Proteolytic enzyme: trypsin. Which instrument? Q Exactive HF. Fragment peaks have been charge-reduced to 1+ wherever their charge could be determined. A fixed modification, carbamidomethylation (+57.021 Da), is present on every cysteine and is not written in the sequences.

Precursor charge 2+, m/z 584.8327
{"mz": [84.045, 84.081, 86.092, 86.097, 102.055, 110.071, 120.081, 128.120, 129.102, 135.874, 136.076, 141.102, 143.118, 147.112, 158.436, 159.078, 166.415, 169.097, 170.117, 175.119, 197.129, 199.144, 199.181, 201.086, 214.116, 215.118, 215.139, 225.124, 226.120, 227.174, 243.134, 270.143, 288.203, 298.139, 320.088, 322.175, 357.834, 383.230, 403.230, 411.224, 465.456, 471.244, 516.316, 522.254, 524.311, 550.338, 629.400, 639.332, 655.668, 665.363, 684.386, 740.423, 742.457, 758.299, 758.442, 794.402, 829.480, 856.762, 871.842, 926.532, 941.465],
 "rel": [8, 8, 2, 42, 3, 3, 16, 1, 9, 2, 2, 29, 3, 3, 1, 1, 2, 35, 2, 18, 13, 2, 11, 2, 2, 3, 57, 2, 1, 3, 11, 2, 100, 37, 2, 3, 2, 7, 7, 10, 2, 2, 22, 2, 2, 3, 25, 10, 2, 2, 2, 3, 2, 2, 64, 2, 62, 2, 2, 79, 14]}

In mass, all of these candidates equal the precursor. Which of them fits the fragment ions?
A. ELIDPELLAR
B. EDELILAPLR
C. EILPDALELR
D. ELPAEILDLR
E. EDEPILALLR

D: ELPAEILDLR. b and y ions that find a matching peak: 4 for A, 2 for B, 5 for C, 10 for D and 2 for E.

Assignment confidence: 99%
Marked peaks:
m/z 84.05: imm. E-H2O
m/z 86.10: imm. L/I
m/z 102.06: a(1)
m/z 141.10: internal-PA-CO
m/z 169.10: internal-PA
m/z 175.12: y(1)
m/z 199.18: internal-IL-CO
m/z 201.09: internal-AE
m/z 215.14: a(2)
m/z 225.12: b(2)-H2O
m/z 227.17: internal-IL
m/z 243.13: b(2)
m/z 288.20: y(2)
m/z 298.14: internal-PAE
m/z 322.18: b(3)-H2O
m/z 383.23: a(4)
m/z 403.23: y(3)
m/z 411.22: b(4)
m/z 471.24: internal-EILD
m/z 516.32: y(4)
m/z 522.25: b(5)-H2O
m/z 524.31: internal-PAEIL
m/z 629.40: y(5)
m/z 639.33: internal-PAEILD
m/z 740.42: y(6)-H2O
m/z 758.44: y(6)
m/z 829.48: y(7)
m/z 926.53: y(8)